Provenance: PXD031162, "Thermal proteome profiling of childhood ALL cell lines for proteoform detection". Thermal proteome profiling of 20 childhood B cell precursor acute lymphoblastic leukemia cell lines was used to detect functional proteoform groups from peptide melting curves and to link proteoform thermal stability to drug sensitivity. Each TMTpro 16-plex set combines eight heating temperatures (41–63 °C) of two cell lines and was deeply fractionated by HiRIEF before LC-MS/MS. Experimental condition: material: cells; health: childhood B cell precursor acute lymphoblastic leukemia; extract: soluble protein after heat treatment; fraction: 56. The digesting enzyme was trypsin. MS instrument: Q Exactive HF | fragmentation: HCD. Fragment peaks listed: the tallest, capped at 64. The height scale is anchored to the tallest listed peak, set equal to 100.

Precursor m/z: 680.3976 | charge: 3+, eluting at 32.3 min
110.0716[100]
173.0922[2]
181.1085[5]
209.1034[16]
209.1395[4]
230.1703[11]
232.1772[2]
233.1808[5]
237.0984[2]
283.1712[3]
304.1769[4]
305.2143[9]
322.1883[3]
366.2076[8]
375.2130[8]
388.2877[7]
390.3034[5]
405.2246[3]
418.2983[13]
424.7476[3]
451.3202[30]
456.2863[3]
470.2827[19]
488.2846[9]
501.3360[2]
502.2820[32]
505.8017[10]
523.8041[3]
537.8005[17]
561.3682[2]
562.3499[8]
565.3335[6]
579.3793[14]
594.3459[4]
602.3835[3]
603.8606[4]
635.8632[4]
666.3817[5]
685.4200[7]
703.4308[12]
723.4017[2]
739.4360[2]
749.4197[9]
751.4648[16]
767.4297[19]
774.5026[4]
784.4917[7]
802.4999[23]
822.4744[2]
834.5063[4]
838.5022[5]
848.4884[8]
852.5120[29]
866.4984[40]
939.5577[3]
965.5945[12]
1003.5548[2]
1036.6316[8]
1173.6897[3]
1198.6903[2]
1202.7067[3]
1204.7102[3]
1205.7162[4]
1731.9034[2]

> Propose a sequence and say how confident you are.
[+304.2071]-LM[+15.9949]TTVHAITATQK[+304.2071], probability 99%

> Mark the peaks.
y1 at 451.3202, y2 at 579.3793, y4 at 751.4648, y5 at 852.5120, y6 at 965.5945, y7 at 1036.6316, y8 at 1173.6897, b1 at 418.2983, b2 at 565.3335, b3 at 666.3817, b4 at 767.4297, b5 at 866.4984, b6 at 1003.5548, b6²⁺ at 502.2820, b7²⁺ at 537.8005, b8²⁺ at 594.3459, y2-H2O at 561.3682, y2-NH3 at 562.3499, y5-H2O at 834.5063, b2-CH4SO at 501.3360, b3-CH4SO at 602.3835, b4-CH4SO at 703.4308, b4-H2O at 749.4197, b5-CH4SO at 802.4999, b5-H2O at 848.4884, b6-CH4SO at 939.5577, b9-H2O²⁺ at 635.8632, a1 at 390.3034, a4 at 739.4360, a5 at 838.5022, int. TA at 173.0922, int. HA-CO at 181.1085, int. HA at 209.1034, int. HAI at 322.1883, immonium H at 110.0716, tag ion at 305.2143

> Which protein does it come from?
Glyceraldehyde-3-phosphate dehydrogenase (GAPDH, P04406), residues 174 to 186.

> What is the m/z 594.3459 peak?
For m/z 594.3459, the assignment is b8²⁺: the first 8 residues (LMTTVHAI), charge 2+.